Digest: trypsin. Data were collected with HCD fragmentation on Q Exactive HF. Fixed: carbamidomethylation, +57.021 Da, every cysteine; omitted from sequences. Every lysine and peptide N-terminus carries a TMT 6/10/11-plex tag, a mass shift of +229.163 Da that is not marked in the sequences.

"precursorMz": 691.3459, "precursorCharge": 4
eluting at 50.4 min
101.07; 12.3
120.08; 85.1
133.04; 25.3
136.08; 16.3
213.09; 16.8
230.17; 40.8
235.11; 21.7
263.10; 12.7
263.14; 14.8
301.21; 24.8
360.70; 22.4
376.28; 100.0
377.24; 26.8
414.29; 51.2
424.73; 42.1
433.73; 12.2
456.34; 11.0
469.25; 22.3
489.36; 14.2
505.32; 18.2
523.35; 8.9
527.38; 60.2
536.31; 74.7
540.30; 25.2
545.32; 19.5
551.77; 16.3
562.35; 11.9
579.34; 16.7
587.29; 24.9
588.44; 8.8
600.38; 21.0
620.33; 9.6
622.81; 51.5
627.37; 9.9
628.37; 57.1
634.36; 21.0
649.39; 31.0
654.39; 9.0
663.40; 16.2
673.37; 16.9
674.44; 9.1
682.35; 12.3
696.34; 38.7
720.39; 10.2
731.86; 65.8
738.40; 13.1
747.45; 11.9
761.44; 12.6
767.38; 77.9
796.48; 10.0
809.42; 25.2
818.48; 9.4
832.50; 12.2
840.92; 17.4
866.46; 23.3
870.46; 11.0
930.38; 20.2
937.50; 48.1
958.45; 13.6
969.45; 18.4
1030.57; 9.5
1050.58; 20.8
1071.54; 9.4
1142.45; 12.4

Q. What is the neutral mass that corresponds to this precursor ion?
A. By the relation M = (m/z − 1.00728) × 4, M is 2761.354 Da.

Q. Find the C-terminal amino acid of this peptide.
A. Lysine [K].

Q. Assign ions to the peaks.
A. {"y1 +K": 376.28, "y2 +C": 536.31, "y3 +L": 649.39, "y4 +C": 809.42, "y5 +C": 969.45, "b8++": 551.77, "b9++ +A": 587.29, "b10++ +A": 622.81, "b11++ +F": 696.34, "b12++ +A": 731.86, "b13++ +A": 767.38, "b14++ +F": 840.92, "imm. F": 120.08, "imm. C(cam)": 133.04, "imm. Y": 136.08, "cleaved tag": 230.17}

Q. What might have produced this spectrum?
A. IDYGTGHEAAFAAFLCCLCK
Probability correct: 0.99

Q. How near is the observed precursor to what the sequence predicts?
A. The calculated m/z comes out at 691.3431, for an error of +4.1 ppm.